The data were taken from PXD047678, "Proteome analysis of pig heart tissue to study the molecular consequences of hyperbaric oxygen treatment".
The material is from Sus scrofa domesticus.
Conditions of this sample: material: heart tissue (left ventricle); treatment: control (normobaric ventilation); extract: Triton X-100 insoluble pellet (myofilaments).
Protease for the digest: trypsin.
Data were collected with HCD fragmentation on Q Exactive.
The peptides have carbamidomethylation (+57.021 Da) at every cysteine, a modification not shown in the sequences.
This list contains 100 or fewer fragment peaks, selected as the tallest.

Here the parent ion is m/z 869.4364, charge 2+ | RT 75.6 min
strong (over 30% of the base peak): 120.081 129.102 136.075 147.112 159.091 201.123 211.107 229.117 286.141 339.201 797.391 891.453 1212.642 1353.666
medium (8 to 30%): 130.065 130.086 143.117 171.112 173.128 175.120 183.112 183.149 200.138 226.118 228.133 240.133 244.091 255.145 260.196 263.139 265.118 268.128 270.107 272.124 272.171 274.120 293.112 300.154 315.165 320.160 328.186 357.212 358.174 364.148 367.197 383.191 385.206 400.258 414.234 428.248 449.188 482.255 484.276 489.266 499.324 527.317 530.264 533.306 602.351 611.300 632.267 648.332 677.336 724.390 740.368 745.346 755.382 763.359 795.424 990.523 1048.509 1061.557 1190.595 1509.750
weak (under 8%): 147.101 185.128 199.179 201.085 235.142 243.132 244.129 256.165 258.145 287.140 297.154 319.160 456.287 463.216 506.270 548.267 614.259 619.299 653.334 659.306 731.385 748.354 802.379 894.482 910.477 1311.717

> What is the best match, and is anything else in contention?
EVGVYEAVKDDSWLK, confident

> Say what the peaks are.
147.112: y1 | 260.196: y2 | 533.306: y4 | 648.332: y5 | 763.359: y6 | 891.453: y7 | 990.523: y8 | 1061.557: y9 | 1190.595: y10 | 1353.666: y11 | 677.336: y11++ | 1509.750: y13 | 755.382: y13++ | 229.117: b2 | 286.141: b3 | 385.206: b4 | 548.267: b5 | 748.354: b7 | 129.102: y1-H2O | 130.086: y1-NH3 | 745.346: y6-H2O | 211.107: b2-H2O | 268.128: b3-H2O | 367.197: b4-H2O | 530.264: b5-H2O | 659.306: b6-H2O | 201.123: a2 | 258.145: a3 | 357.212: a4 | 143.117: int AV-CO | 171.112: int AV | 201.085: int EA | 235.142: int VY-CO | 244.129: int KD | 256.165: int VGV | 263.139: int VY | 265.118: int YE-CO | 274.120: int SW | 293.112: int YE | 300.154: int EAV | 320.160: int GVY | 364.148: int YEA | 414.234: int AVKD | 428.248: int EAVK | 463.216: int VYEA | 136.075: imm Y | 159.091: imm W